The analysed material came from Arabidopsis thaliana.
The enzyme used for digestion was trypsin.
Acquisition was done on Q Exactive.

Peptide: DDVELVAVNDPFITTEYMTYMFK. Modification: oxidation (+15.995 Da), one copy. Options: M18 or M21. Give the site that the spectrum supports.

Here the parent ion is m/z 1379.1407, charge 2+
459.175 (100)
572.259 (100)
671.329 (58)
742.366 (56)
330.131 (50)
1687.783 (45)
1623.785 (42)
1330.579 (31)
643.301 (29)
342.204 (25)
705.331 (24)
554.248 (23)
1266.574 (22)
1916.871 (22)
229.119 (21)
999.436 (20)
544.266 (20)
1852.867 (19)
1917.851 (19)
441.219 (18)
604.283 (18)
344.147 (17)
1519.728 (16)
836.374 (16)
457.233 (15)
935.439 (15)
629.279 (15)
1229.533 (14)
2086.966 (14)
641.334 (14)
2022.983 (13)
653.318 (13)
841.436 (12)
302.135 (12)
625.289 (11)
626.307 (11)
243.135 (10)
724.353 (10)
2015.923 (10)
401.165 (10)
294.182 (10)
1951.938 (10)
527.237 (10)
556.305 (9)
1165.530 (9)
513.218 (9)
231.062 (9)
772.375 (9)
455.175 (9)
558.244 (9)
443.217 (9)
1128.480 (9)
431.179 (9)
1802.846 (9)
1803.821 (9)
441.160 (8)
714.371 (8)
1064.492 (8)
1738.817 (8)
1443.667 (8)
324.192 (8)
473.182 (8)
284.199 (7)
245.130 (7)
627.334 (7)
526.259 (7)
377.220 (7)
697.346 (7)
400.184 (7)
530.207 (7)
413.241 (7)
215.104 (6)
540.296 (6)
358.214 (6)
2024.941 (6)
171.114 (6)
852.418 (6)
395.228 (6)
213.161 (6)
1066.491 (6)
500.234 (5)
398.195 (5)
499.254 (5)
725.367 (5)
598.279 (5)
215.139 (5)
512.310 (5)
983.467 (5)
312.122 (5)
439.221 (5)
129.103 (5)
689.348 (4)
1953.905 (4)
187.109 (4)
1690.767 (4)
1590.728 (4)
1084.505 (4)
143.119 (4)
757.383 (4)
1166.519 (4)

y3 at 441.219, y4 at 604.283 and y5 at 705.331 can be matched with the modification on M21, but not with it on M18. Localized to M21: DDVELVAVNDPFITTEYMTYM[+15.9949]FK.

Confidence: firm, 99%
Fragment assignments: 129.103 y1-H2O, 143.119 int VA-CO, 171.114 int VA, 187.109 int DV-CO, 213.161 int LV, 215.104 int DV, 215.139 int IT, 229.119 int VE, 231.062 b2, 243.135 int EL, 245.130 int PF, 284.199 int LVA, 294.182 y2, 302.135 a3, 312.122 b3-H2O, 324.192 int VEL-H2O, 330.131 b3, 342.204 int VEL, 344.147 int DVE, 358.214 int PFI, 377.220 y3-CH4SO, 400.184 int AVND, 413.241 int ELVA, 431.179 a4, 441.160 b4-H2O, 441.219 y3, 457.233 int DVEL, 459.175 b4, 544.266 a5, 554.248 b5-H2O, 572.259 b5, 604.283 y4, 641.334 y5-CH4SO, 653.318 b6-H2O, 671.329 b6, 705.331 y5, 714.371 a7, 724.353 b7-H2O, 742.366 b7, 772.375 y6-CH4SO, 836.374 y6, 841.436 b8, 935.439 y7-CH4SO, 999.436 y7, 1084.505 y18-H2O++, 1128.480 y8, 1165.530 y9-CH4SO, 1229.533 y9, 1266.574 y10-CH4SO, 1330.579 y10, 1443.667 y11, 1590.728 y12, 1623.785 y13-CH4SO, 1687.783 y13, 1738.817 y14-CH4SO, 1852.867 y15-CH4SO, 1916.871 y15, 2015.923 y16, 2086.966 y17